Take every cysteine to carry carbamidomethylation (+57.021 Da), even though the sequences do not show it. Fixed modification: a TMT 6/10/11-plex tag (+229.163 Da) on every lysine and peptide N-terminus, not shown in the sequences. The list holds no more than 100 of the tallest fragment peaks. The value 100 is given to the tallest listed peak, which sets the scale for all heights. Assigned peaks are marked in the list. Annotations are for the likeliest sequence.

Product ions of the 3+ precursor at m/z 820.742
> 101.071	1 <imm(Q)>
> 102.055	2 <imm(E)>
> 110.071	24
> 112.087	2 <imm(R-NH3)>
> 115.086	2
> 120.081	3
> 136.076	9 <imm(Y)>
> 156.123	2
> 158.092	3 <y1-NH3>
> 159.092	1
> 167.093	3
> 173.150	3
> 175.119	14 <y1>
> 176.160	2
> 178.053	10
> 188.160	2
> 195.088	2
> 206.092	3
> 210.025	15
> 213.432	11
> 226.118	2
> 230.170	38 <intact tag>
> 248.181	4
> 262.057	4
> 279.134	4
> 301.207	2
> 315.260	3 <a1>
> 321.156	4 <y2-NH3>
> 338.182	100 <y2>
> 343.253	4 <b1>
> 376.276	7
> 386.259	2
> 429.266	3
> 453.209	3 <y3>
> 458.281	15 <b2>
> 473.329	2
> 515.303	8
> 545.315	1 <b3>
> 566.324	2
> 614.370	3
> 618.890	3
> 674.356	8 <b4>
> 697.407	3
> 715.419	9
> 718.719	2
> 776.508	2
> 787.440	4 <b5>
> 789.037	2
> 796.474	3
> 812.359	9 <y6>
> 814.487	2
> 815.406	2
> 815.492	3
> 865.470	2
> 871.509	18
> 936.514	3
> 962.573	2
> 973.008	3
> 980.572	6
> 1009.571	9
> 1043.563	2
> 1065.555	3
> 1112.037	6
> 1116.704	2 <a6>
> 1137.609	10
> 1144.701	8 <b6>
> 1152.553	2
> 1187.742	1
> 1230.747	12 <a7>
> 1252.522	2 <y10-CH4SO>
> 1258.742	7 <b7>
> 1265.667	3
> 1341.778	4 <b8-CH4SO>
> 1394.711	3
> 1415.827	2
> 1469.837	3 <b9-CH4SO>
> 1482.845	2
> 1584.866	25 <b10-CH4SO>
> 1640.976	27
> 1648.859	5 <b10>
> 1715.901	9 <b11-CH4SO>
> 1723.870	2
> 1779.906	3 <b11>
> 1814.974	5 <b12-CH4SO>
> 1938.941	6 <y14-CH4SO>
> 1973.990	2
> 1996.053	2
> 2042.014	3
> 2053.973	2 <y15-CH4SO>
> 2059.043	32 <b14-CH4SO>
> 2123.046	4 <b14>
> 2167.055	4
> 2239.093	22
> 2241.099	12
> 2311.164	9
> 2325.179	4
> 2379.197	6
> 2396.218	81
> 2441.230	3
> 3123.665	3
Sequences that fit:
1. LDSELKNM[Oxidation]QDMVEDYR | very high
Mods: oxidation on M8
Molecular formula: C98[13C]8H172N24[15N]2O36S2
Calculated monoisotopic mass: 2459.2078 Da
Bond coverage: 12 of 15
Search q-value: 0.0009
Protein match: Keratin, type II cytoskeletal 1 (KRT1, P04264)
Protein positions: 252-267
Stretches of unproven order: M8-D10, V12-E13

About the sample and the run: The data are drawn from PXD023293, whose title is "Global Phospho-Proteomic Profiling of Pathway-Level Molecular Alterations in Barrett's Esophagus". This sample is of Homo sapiens origin. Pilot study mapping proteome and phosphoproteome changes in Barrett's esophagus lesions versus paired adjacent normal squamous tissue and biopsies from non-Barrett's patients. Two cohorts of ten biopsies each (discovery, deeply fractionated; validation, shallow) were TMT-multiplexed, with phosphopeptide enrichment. Experimental condition: material: esophageal biopsy; multiplexed: Barrett's esophagus, paired adjacent normal and non-Barrett's control biopsies. Protease for the digest: trypsin. Spectrometer: Q Exactive HF-X. Fragments with a clear isotope pattern were recalculated as singly charged ions.